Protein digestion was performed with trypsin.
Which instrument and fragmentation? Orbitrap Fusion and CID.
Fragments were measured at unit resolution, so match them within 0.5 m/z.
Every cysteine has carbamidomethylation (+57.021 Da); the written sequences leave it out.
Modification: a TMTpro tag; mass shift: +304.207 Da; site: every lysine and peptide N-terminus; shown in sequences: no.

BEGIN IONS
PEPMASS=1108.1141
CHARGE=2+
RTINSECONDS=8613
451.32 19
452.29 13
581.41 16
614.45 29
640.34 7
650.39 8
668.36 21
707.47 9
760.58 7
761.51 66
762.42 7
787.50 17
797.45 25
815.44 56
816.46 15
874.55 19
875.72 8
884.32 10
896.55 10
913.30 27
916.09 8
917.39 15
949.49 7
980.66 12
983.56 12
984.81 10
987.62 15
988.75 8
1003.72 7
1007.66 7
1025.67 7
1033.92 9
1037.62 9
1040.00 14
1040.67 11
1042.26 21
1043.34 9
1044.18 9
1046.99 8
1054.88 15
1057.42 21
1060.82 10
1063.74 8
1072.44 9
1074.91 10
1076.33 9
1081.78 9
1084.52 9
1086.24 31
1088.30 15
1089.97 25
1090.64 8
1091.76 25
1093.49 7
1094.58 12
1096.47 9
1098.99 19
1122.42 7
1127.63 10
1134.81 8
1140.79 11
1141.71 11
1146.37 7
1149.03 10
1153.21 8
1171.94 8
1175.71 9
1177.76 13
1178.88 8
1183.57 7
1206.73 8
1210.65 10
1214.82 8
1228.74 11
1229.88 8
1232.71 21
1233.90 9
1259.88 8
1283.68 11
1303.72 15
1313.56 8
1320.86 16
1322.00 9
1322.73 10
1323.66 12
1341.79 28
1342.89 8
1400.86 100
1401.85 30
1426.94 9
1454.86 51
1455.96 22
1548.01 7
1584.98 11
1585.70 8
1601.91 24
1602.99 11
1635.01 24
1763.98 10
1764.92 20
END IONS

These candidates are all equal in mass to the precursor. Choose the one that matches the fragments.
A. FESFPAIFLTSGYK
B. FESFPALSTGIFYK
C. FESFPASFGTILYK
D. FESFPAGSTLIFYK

FESFPAGSTLIFYK, listed as D.

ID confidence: very high, 99%
Fragment assignments: 1400.86 is y10; 761.51 is y3; 815.44 is b4; 1454.86 is b11; 1401.85 is y10+i; 614.45 is y2; 1341.79 is b10; 797.45 is b4-H2O; 1601.91 is b12; 1635.01 is y12; 1455.96 is b11+i; 1232.71 is y8; 668.36 is b3; 1764.92 is b13; 451.32 is y1; 874.55 is y4; 787.50 is a4; 581.41 is b2; 1303.72 is y9; 816.46 is b4+i; 987.62 is y5; 452.29 is b1; 1323.66 is b10-H2O; 983.56 is b6; 1602.99 is b12+i; 1228.74 is b9; 1040.67 is b7; 1763.98 is y13; 1210.65 is b9-H2O; 1127.63 is b8; 1233.90 is y8+i; 1175.71 is y7; 650.39 is b3-H2O; 875.72 is y4+i; 1342.89 is b10+i; 1229.88 is b9+i; 1214.82 is y8-H2O; 988.75 is y5+i; 762.42 is y3+i; 640.34 is a3; 1548.01 is y11